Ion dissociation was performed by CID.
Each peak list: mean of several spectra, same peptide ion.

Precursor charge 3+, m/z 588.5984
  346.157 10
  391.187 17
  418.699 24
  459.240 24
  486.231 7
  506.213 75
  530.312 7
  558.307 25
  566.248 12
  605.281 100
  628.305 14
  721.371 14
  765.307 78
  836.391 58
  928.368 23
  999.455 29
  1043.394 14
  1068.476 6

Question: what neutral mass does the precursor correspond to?
1762.773 Da, obtained as 3 × (m/z − 1.00728).

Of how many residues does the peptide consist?
14 amino acid residues.

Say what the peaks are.
y3 +TDR 391.187, y4 +D 506.213, y5 +V 605.281, y6 +C[Carbamidomethyl] 765.307, y7 +Y 928.368, y8 +D 1043.394, b3 +AHH 346.157, b4 +L 459.240, b5 +V 558.307, b6 +Y 721.371, b7 +D 836.391, b7²⁺ 418.699, b8 +Y 999.455, a5 530.312

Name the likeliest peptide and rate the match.
AHHLVYDYC[Carbamidomethyl]VDTDR 0.99

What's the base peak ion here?
Ion: y5. m/z: 605.281. Corresponds to the last 5 residues (VDTDR), charge 1+.

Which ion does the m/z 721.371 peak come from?
m/z 721.371 is due to b6, that is, the first 6 residues (AHHLVY), charge 1+.